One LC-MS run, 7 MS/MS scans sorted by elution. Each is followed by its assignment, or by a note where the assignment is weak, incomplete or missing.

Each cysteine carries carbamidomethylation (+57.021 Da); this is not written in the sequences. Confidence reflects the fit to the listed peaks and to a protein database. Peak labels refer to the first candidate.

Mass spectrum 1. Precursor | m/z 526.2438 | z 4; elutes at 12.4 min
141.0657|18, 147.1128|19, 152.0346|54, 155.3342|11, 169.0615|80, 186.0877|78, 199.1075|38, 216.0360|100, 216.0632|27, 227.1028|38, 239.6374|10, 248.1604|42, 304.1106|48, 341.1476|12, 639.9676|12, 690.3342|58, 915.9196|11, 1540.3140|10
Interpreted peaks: 147.11 [y1] | 248.16 [y2] | 690.33 [y6] | 186.09 [b2] | 169.06 [b2-NH3] | 199.11 [internal PE-CO] | 227.10 [internal PE] | 341.15 [internal PEN]
Interpretation: GQPENEEKEENKPSEETK, toss-up, 60%

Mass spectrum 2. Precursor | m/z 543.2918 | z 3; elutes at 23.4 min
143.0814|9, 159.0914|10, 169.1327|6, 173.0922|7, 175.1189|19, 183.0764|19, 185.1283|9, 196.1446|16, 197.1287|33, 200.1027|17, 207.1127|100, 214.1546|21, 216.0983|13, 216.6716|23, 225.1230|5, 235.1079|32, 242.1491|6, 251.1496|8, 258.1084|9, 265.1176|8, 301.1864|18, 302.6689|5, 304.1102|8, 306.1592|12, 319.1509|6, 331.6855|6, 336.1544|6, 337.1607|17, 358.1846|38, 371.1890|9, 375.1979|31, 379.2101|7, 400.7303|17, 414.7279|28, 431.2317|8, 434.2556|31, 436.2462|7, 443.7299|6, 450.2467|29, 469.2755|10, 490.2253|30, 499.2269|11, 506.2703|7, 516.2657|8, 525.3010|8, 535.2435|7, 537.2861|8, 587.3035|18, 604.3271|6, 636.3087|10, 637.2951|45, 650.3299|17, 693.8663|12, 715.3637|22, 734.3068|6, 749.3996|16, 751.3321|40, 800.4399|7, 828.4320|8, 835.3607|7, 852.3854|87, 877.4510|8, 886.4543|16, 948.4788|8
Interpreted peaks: 434.26 [y3] | 650.33 [y5] | 749.40 [y6] | 375.20 [y6 2+] | 877.45 [y7] | 948.48 [y8] | 693.87 [y12 2+] | 242.15 [b2] | 225.12 [b2-NH3] | 525.30 [b5-H2O] | 331.69 [b6-H2O 2+] | 431.23 [b8-H2O 2+] | 214.15 [a2] | 301.19 [a3] | 537.29 [prec-H2O 3+]
Interpretation: QISTLHAQVTDMRK, very likely, 90%

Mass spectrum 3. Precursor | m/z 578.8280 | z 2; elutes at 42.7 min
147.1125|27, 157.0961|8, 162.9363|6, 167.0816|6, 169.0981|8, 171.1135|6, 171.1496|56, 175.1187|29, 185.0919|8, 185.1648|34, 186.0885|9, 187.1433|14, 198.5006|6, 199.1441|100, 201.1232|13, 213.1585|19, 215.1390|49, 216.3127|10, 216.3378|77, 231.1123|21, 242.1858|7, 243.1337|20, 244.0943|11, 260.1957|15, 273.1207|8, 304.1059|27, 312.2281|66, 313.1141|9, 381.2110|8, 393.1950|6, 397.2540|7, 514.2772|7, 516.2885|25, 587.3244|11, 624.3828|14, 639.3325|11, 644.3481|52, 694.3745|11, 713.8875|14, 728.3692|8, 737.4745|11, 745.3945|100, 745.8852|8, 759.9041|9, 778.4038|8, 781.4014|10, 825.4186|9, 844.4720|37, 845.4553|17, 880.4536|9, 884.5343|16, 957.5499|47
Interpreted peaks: 147.11 [y1] | 260.20 [y2] | 397.25 [y3] | 624.38 [y5] | 737.47 [y6] | 884.53 [y7] | 273.12 [b3] | 242.19 [y2-H2O]
Interpretation: GSQFILNHLK, very likely, 90%

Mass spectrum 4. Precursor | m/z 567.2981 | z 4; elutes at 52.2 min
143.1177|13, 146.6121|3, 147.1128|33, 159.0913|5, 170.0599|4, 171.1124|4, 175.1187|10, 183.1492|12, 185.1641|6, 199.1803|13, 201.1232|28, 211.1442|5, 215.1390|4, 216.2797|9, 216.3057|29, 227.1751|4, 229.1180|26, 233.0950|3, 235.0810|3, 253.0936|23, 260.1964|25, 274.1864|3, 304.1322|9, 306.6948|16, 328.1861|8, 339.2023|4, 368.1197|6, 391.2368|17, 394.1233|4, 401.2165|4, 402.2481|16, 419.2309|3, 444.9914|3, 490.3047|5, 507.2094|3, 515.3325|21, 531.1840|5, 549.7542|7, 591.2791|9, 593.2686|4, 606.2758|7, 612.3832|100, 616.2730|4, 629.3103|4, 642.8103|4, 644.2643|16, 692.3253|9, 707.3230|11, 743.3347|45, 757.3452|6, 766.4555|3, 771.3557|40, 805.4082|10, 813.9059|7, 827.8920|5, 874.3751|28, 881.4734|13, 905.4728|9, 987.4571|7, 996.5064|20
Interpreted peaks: 175.12 [y1] | 274.19 [y2] | 402.25 [y3] | 515.33 [y4] | 612.38 [y5] | 306.69 [y5 2+] | 549.75 [b9 2+] | 593.27 [b10 2+] | 642.81 [b11 2+] | 707.32 [b12 2+] | 771.36 [b14 2+] | 827.89 [b15 2+] | 339.20 [internal PLQ] | 159.09 [imm W]
Interpretation: GWRPNSREDSVEAGLPLQVR, near certain, 99%
Probable second peptide in the scan: HDDYLVMLK (2+, m/z 567.29): 147.11 [y1] | 253.09 [b2] | 260.20 [y2] | 368.12 [b3] | 391.24 [y3] | 490.30 [y4] | 531.18 [b4] | 644.26 [b5] | 743.33 [b6] | 766.46 [y6] | 874.38 [b7] | 881.47 [y7] | 987.46 [b8] | 996.51 [y8]

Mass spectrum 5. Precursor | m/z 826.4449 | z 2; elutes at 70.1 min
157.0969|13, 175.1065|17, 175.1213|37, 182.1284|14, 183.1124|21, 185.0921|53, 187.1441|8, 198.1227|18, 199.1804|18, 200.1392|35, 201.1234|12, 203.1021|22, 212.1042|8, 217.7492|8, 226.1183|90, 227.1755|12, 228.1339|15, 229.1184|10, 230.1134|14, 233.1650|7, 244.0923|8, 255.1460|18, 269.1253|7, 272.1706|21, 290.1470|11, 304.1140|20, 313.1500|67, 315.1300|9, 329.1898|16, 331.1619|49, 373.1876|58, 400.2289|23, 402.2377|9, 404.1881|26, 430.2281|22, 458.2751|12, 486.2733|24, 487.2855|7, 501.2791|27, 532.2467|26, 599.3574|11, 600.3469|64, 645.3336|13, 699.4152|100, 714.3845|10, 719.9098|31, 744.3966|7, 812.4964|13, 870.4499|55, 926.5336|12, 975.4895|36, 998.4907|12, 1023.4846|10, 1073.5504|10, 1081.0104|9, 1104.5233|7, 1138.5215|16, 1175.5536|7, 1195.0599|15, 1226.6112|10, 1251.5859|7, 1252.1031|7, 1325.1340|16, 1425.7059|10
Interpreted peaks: 175.12 [y1] | 329.19 [y3] | 400.23 [y4] | 870.45 [y8] | 998.49 [y9] | 1226.61 [y11] | 1425.71 [y13] | 227.18 [b2] | 199.18 [a2]
Interpretation: LIAQDLQPMLEAPGR, very likely, 90%

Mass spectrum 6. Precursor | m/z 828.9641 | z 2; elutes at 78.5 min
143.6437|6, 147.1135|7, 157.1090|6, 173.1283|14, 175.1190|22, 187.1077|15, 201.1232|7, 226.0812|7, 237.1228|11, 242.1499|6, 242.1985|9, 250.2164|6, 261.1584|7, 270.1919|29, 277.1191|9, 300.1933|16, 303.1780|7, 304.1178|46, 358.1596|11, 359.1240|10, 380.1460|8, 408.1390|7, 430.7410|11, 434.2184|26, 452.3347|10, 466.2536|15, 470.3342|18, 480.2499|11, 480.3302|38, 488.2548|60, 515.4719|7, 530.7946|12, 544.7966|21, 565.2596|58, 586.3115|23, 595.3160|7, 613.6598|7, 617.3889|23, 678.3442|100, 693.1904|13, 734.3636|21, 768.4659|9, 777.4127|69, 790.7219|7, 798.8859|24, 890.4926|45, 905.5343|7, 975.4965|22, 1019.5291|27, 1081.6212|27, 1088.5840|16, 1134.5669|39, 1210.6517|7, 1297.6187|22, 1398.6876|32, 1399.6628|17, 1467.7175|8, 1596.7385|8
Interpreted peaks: 147.11 [y1] | 470.33 [y4] | 1081.62 [y10] | 1210.65 [y11] | 187.11 [b2] | 300.19 [b3]
Interpretation: SVIFEPDAISQPIIK, very likely, 90%

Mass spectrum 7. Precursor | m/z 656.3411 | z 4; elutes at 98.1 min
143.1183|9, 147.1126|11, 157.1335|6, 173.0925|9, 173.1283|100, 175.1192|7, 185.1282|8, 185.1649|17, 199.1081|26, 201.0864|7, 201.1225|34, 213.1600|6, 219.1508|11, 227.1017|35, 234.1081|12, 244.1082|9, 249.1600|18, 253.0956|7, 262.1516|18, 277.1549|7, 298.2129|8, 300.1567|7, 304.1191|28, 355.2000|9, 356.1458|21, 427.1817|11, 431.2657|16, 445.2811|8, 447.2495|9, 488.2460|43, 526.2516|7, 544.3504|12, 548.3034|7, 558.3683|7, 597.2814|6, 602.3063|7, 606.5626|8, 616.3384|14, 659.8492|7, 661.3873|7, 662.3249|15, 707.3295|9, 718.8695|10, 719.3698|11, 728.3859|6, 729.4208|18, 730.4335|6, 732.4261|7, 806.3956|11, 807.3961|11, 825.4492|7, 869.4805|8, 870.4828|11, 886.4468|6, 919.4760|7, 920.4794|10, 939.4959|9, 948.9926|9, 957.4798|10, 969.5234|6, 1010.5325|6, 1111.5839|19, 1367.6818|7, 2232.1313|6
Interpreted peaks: 175.12 [y1] | 262.15 [y2] | 488.25 [y4] | 616.34 [y5] | 729.42 [y6] | 659.85 [y11 2+] | 728.39 [y12 2+] | 948.99 [y16 2+] | 201.12 [b2] | 2232.13 [b20] | 300.16 [y5-NH3 2+] | 719.37 [y12-H2O 2+] | 173.13 [a2] | 356.15 [internal PEE] | 427.18 [internal PEEA] | 526.25 [internal PEEAV]
Interpretation: SLPEEAVAEIQHAEEFLIKPESR, very likely, 90%
Probable second peptide in the scan: VIHDHFGIVEGLMTTVHAITATQK (4+, m/z 655.35): 147.11 [y1] | 213.16 [b2] | 548.30 [y5] | 602.31 [b5] | 661.39 [y6] | 732.43 [y7] | 806.40 [b7] | 869.48 [y8] | 919.48 [b8]

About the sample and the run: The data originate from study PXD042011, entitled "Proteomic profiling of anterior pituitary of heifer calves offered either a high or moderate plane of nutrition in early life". Biological source: Bos taurus. Frozen pituitary tissue was bead-homogenised and the protein extracted, then digested with the PreOmics iST kit. Label-free LC-MS/MS used an M-Class UPLC coupled to a Q Exactive HF-X in random order. Proteins were quantified with MaxQuant. Experimental condition: material: anterior pituitary; time: 21 weeks of age. Cleavage enzyme: trypsin. Method used for fragmentation: HCD.